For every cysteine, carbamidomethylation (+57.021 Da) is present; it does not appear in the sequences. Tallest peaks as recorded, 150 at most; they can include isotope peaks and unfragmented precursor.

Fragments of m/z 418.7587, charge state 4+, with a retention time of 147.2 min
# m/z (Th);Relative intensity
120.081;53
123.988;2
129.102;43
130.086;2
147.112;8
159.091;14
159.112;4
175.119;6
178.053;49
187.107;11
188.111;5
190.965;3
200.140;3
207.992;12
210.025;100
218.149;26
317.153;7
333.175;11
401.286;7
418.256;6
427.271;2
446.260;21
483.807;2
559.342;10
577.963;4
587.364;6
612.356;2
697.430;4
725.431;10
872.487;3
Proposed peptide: IKPLRGTSLFILDAK
Posterior probability: 0.99
Elemental formula: C78H134N20O20
Monoisotopic mass: 1671.0083 Da
Precursor error: -1.6 ppm
Intensity explained: 41%
Cleavages seen: 6 of 14
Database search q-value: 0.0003
Organism: Pseudomonas putida
Neutral mass: 1671.006 Da
Stretches of unproven order: I1-L9
Matched peaks: y1+ 147.112, y2+ 218.149, y3+ 333.175, y4+ 446.260, y5+ 559.342, b9++ 483.807, y1-H2O+ 129.102, y1-NH3+ 130.086, y2-H2O+ 200.140, imm. F 120.081

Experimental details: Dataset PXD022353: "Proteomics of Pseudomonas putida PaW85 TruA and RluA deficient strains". Organism(s): Pseudomonas putida KT2440. The sample was digested using trypsin. Acquisition was done on LTQ Orbitrap XL.